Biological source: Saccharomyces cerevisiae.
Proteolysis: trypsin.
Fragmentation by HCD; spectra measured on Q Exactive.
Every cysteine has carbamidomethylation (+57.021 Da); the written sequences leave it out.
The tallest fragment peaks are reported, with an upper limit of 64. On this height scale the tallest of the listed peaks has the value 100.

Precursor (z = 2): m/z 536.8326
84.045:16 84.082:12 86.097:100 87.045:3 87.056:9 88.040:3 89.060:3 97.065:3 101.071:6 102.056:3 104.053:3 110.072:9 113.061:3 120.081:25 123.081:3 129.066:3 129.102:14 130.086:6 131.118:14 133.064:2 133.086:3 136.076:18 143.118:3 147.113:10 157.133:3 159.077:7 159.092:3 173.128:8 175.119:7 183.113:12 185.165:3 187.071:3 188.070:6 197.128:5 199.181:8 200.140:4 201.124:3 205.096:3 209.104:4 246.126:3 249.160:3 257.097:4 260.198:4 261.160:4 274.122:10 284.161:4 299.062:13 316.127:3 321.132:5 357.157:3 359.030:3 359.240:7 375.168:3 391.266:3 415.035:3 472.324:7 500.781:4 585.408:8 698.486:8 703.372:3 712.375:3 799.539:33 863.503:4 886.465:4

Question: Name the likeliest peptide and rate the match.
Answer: LCTLLIAIR, probability 99%

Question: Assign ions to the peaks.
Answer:
- imm L/I, 86.097
- y7, 799.539
- b2, 274.122
- y6, 698.486
- y5, 585.408
- y3, 359.240
- y4, 472.324
- y1, 175.119
- a2, 246.126
- y7-H2O++, 391.266
- b3, 375.168
- b3-H2O, 357.157

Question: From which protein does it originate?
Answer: Nucleoporin NUP188 (NUP188, P52593), residues 854 to 862.